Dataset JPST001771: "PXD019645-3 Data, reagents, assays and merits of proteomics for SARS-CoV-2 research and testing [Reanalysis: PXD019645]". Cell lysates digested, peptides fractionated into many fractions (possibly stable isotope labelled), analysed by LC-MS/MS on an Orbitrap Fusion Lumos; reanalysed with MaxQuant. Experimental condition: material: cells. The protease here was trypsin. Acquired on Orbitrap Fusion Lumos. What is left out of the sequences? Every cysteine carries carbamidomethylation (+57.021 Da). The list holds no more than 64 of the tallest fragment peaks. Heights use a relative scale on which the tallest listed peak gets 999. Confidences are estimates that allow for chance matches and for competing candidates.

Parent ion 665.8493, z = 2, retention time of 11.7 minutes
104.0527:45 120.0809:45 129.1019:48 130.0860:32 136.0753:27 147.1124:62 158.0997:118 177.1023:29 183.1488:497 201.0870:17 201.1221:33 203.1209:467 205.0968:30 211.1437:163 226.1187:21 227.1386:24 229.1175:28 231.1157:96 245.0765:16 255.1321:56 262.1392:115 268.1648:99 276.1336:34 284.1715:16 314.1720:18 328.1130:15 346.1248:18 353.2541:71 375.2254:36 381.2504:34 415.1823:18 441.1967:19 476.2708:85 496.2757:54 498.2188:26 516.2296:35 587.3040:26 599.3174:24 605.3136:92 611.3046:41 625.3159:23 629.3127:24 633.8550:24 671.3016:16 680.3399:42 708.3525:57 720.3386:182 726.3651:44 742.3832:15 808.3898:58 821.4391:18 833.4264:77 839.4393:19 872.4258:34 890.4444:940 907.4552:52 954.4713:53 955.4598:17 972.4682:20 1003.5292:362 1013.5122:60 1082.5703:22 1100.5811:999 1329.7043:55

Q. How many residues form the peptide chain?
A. Residues: 12.

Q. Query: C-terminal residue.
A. Lysine [K].

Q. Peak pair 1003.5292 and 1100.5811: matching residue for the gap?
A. That is a gap of 97.0519, so it matches proline (P) (residue mass 97.0528).

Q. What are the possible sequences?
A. MVPLGIDETIDK
Probability correct: 99%

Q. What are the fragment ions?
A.
147.11  y1
262.14  y2
375.23  y3
476.27  y4
605.31  y5
720.34  y6
833.43  y7
890.44  y8
1003.53  y9
1100.58  y10
231.12  b2
129.10  y1-H2O
130.09  y1-NH3
587.30  y5-H2O
872.43  y8-H2O
1082.57  y10-H2O
203.12  a2
183.15  int. PL-CO
201.12  int. ID-CO
211.14  int. PL
229.12  int. ID
245.08  int. DE
268.16  int. PLG
328.11  int. DET-H2O
346.12  int. DET
381.25  int. PLGI
415.18  int. GIDE
496.28  int. PLGID
625.32  int. PLGIDE
104.05  imm. M

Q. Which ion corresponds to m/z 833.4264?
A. At m/z 833.4264: y7, corresponding to the last 7 residues (IDETIDK), charge 1+.